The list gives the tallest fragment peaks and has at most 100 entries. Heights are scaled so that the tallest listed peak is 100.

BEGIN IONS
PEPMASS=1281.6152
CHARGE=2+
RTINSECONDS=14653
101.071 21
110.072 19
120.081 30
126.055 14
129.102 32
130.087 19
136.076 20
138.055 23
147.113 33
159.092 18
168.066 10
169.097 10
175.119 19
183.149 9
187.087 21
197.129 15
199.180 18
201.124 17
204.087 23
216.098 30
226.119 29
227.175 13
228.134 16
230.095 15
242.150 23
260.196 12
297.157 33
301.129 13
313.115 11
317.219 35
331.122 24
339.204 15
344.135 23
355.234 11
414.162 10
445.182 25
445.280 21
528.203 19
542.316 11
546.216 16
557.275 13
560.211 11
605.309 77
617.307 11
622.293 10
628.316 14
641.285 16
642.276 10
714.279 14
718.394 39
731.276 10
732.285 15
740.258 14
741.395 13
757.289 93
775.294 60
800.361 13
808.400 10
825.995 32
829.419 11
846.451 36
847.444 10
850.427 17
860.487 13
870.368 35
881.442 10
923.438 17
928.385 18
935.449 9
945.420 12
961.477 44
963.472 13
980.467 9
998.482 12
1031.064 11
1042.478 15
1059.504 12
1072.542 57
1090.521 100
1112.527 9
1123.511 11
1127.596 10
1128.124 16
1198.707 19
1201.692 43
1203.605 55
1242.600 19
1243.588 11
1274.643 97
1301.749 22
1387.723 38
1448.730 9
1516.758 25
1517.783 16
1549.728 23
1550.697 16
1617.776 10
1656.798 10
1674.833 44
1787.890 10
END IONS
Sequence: [+43.0058]-WNTDNTLGTEIAIEDQIC[+57.0215]QGLK [99%]
Modified residues: carbamylation on the N-terminus and carbamidomethylation on C18; Calculated mass: 2561.2068 Da; Precursor error: +3.5 ppm; Explained intensity: 50%; Bond coverage: 20 of 21; Source protein: Non-selective voltage-gated ion channel VDAC2 (VDAC2, P45880); Location: 86-107; Measured neutral mass: 2561.216 Da
Assignments: Imm-Q at 101.071 | y1-H2O at 129.102 | y1-NH3 at 130.087 | y1 at 147.113 | Imm-W at 159.092 | internal NT at 216.098 | b1 at 230.095 | internal QI at 242.150 | y2 at 260.196 | y3 at 317.219 | b2 at 344.135 | b3 at 445.182 | y4 at 445.280 | b4 at 560.211 | y5 at 605.309 | y6 at 718.394 | b6-H2O at 757.289 | b6 at 775.294 | y7-NH3 at 829.419 | y7 at 846.451 | b7-H2O at 870.368 | b8-NH3 at 928.385 | b8 at 945.420 | y8 at 961.477 | y9 at 1090.521 | y10 at 1203.605 | y11 at 1274.643 | y12 at 1387.723 | y13 at 1516.758 | y15 at 1674.833

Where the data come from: Organism: Homo sapiens. enzyme=trypsin. The fragmentation method was HCD.